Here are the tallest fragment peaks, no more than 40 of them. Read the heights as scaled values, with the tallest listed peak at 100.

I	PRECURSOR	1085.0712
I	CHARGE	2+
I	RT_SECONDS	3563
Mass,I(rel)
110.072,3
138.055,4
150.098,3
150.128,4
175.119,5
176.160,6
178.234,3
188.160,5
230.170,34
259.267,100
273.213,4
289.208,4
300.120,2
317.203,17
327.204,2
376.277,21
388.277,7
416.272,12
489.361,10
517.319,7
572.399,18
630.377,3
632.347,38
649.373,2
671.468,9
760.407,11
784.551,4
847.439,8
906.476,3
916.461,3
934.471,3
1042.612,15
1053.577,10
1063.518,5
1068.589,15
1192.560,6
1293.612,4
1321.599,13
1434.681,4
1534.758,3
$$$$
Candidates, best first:
1. (+229.16)-SVTDQSSEEEIVM(+15.99)IK(+229.16): 0.99
PTMs: a TMT 6/10/11-plex tag on the N-terminus, oxidation on M13 and a TMT 6/10/11-plex tag on K15 | Matched intensity: 56% | Cleavages seen: 13 of 14 | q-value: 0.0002 | Source protein: Stage III sporulation protein AG (spoIIIAG, P49784) | Location: 153-167 | Precursor neutral mass: 2168.128 Da | Order not shown by the fragments: V12-M13
Peak labels:
230.170 → cleaved tag
289.208 → a1
317.203 → b1
376.277 → y1
388.277 → a2
416.272 → b2
489.361 → y2
517.319 → b3
572.399 → y3-CH4SO
632.347 → b4
671.468 → y4-CH4SO
760.407 → b5
784.551 → y5-CH4SO
847.439 → b6
906.476 → a7
916.461 → b7-H2O
934.471 → b7
1063.518 → b8
1192.560 → b9
1293.612 → a10
1321.599 → b10
1434.681 → b11

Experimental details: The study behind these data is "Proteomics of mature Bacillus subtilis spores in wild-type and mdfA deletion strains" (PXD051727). Sample source (organism): Bacillus subtilis PY79. Sample details: strain: PY79; material: mature spores; extract: high pH reversed-phase peptide fraction; fraction: 1. Protein cleavage by trypsin. What were the spectra measured on? Orbitrap Fusion.